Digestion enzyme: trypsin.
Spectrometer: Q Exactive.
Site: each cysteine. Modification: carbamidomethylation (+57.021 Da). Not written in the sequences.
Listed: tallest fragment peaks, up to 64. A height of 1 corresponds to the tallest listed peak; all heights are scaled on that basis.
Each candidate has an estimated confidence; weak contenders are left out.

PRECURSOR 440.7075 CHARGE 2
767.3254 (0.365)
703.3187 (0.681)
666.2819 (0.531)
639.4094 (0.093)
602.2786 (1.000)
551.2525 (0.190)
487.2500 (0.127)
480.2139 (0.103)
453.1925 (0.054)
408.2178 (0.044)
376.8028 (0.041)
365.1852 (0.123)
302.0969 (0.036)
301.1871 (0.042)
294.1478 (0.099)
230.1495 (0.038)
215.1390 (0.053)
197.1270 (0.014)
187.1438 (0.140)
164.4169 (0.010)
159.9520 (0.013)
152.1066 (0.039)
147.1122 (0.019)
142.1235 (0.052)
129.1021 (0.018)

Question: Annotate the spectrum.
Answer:
- 129.1021: y1-H2O
- 147.1122: y1
- 187.1438: a2
- 197.1270: b2-H2O
- 215.1390: b2
- 230.1495: y2-CH4SO
- 294.1478: y2
- 301.1871: y3-CH4SO
- 302.0969: DAD internal
- 365.1852: y3
- 480.2139: y4
- 487.2500: y5-CH4SO
- 551.2525: y5
- 602.2786: y6-CH4SO
- 666.2819: y6
- 767.3254: y7

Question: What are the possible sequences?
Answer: LTDADAM(ox)K
Confidence: 0.99

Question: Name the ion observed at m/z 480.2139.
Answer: Peak m/z 480.2139 -> y4: the last 4 residues (DAMK), charge 1+.